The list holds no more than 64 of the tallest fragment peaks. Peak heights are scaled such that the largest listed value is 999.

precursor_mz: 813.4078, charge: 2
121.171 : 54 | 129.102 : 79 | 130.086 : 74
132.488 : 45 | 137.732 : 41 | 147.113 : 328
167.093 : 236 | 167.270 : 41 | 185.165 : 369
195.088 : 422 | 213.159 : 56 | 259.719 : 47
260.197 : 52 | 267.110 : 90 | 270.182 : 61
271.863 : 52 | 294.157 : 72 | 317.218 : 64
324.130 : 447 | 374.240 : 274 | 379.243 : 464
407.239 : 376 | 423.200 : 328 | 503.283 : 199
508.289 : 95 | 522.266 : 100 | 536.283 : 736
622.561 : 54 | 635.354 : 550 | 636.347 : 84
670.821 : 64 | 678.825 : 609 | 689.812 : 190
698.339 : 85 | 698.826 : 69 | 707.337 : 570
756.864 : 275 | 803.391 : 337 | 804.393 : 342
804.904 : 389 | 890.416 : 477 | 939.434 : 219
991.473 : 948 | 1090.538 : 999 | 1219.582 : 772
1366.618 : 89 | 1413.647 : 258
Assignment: IVGHEVTSGNEEGGLK, 99%
Molecular formula: C68H112N20O26
Calculated mass: 1624.8057 Da
Error: -2.8 ppm
Intensity explained: 92%
Cleavages seen: 13 of 15
Protein: Mannose-binding protein / fructose-binding protein / ribose-binding protein (Pden_0505, A1AZC3)
Position in protein: 198-213
Taxon: Paracoccus denitrificans
Interpreted peaks:
- y11, 1090.538
- y10, 991.473
- y12, 1219.582
- b5, 536.283
- y13++, 678.825
- y14++, 707.337
- b6, 635.354
- y9, 890.416
- a4, 379.243
- int GHE, 324.130
- int GH, 195.088
- p-NH3++, 804.904
- b4, 407.239
- a2, 185.165
- p-H2O++, 804.393
- y8, 803.391
- int VGHE, 423.200
- y1, 147.113
- y15++, 756.864
- y4, 374.240
- y14, 1413.647
- int GH-CO, 167.093
- y5, 503.283
- a5, 508.289
- int HE, 267.110
- b14, 1366.618
- y14-H2O++, 698.339
- y1-H2O, 129.102
- y1-NH3, 130.086
- int VGH, 294.157
- y14-NH3++, 698.826
- y3, 317.218
- b3, 270.182
- b2, 213.159
- y2, 260.197

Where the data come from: Sample: Paracoccus denitrificans SD1. Sample details: material: cells. Proteins were digested with trypsin. Instrument used: Orbitrap Exploris 480. Fragmentation used: HCD.